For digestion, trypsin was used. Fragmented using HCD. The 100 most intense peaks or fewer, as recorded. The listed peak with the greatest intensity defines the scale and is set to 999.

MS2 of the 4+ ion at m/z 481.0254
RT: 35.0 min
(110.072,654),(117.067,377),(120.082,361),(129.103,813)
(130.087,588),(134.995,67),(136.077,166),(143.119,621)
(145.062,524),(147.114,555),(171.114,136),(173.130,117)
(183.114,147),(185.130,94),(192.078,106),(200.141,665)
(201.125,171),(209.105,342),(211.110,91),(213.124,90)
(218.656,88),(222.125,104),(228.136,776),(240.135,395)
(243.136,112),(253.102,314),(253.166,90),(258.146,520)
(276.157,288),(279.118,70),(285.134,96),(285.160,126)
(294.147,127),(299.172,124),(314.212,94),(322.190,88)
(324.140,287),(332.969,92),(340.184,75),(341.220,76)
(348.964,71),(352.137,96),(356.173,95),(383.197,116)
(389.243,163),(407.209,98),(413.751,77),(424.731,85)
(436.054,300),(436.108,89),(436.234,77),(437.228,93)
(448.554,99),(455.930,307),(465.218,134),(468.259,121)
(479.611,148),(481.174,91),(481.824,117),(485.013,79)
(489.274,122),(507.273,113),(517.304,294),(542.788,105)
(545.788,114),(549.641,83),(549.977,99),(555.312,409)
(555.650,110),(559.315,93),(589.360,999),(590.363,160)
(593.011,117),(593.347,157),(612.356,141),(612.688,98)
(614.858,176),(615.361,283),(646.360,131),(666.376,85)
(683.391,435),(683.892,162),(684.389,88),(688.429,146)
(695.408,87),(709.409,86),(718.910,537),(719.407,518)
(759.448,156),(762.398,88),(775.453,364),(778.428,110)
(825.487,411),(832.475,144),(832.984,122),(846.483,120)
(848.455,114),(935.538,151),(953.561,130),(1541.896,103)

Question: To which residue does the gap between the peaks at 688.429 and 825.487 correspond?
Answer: Gap of 137.058 observed, consistent with residue mass 137.059 for histidine (H).

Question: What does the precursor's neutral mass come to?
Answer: Subtract 1.00728 from the m/z and multiply the result by 4: 1920.072 Da.

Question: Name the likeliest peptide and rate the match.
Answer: SGLNIAHFKQHVSIIEK (confidence 99%)

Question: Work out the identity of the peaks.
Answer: y1 147.114, y2 276.157, y3 389.243, y5 589.360, y6 688.429, y7 825.487, y8 953.561, y10²⁺ 614.858, y11²⁺ 683.391, y11³⁺ 455.930, y12²⁺ 718.910, y13²⁺ 775.453, y13³⁺ 517.304, y14²⁺ 832.475, y14³⁺ 555.312, y15³⁺ 593.011, b2 145.062, b3 258.146, y1-H2O 129.103, y1-NH3 130.087, y8-H2O 935.538, b3-H2O 240.135, a2 117.067, int. GL-CO 143.119, int. GL 171.114, int. SI-CO 173.130, int. SI-H2O 183.114, int. IA 185.130, int. LN-CO 200.141, int. SI 201.125, int. AH 209.105, int. LN 228.136, int. IE 243.136, int. GLN 285.160, int. NIA 299.172, int. SII 314.212, int. IAH 322.190, int. LNI 341.220, int. AHF 356.173, int. NIAH 436.234, H immonium 110.072, F immonium 120.082, y14³⁺ 13C 555.650, y5 13C 590.363, y15³⁺ 13C 593.347, y11²⁺ 13C 683.892, y11²⁺ 13C2 684.389, y12²⁺ 13C 719.407, y14²⁺ 13C 832.984

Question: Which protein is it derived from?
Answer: Lanosterol 14-alpha demethylase (CYP51A1, Q16850), residues 167 to 183.

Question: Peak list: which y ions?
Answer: y1, y2, y3, y5, y6, y7, y8, y10, y11, y12, y13, y14 and y15.